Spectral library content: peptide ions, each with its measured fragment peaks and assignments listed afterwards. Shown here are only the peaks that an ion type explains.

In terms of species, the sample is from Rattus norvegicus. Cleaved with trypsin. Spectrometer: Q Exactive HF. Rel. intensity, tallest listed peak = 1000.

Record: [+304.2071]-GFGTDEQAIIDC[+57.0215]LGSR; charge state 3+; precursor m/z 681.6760
[120.081, 50] (imm F)
[158.092, 32] (y1-17)
[175.119, 84] (y1)
[200.103, 27] (internal QA)
[217.082, 72] (internal TD)
[240.098, 80] (internal EQ-18)
[245.077, 182] (internal DE)
[258.108, 39] (internal EQ)
[262.151, 34] (y2)
[276.065, 45] (internal DC[+57.0215])
[302.146, 32] (y3-17)
[305.214, 23] (whole tag)
[319.172, 102] (y3)
[355.124, 32] (internal DEQ-18)
[362.236, 128] (b1)
[373.136, 34] (internal DEQ)
[389.148, 67] (internal IDC[+57.0215])
[415.229, 28] (y4-17)
[432.256, 55] (y4)
[481.309, 51] (a2)
[509.304, 260] (b2)
[566.325, 310] (b3)
[575.259, 33] (y5-17)
[592.286, 467] (y5)
[639.377, 76] (a4)
[649.362, 191] (b4-18)
[667.373, 401] (b4)
[690.286, 31] (y6-17)
[707.313, 607] (y6)
[764.389, 190] (b5-18)
[782.399, 899] (b5)
[803.373, 24] (y7-17)
[820.397, 1000] (y7)
[883.446, 72] (a6)
[893.431, 147] (b6-18)
[911.442, 479] (b6)
[933.481, 572] (y8)
[1004.518, 387] (y9)
[1011.505, 38] (a7)
[1021.490, 64] (b7-18)
[1039.500, 202] (b7)
[1082.543, 34] (a8)
[1092.526, 32] (b8-18)
[1093.515, 25] (b8-17)
[1110.538, 356] (b8)
[1114.566, 32] (y10-18)
[1115.550, 57] (y10-17)
[1132.576, 61] (y10)
[1223.624, 22] (b9)
How sure: secure

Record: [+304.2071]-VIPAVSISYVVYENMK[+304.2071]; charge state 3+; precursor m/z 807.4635
[136.076, 494] (imm Y)
[169.097, 31] (internal PA)
[173.128, 62] (internal SI-28)
[183.113, 25] (internal SI-18)
[201.123, 38] (internal SI)
[223.107, 28] (internal SY-28)
[235.144, 67] (internal YV-28)
[251.103, 52] (internal SY)
[263.139, 58] (internal YV)
[265.118, 30] (internal YE-28)
[270.145, 331] (internal SIS-18)
[288.155, 42] (internal SIS)
[293.113, 37] (internal YE)
[305.214, 63] (whole tag)
[350.171, 42] (internal SYV)
[355.197, 31] (internal PAVS)
[404.283, 144] (b1)
[407.156, 26] (internal YEN)
[451.320, 429] (y1)
[517.367, 629] (b2)
[582.360, 213] (y2)
[614.419, 85] (b3)
[679.376, 44] (y3-17)
[685.457, 699] (b4)
[696.403, 378] (y3)
[756.530, 61] (a5)
[784.525, 1000] (b5)
[825.446, 299] (y4)
[853.546, 681] (b6-18)
[871.557, 609] (b6)
[966.631, 265] (b7-18)
[971.482, 67] (y5-17)
[984.641, 109] (b7)
[988.509, 460] (y5)
[1053.662, 980] (b8-18)
[1070.553, 52] (y6-17)
[1071.673, 341] (b8)
[1087.578, 261] (y6)
[1186.646, 71] (y7)
[1216.726, 208] (b9-18)
[1234.737, 44] (b9)
[1333.806, 81] (b10)
[1349.712, 25] (y8)
[1436.743, 25] (y9)
How sure: secure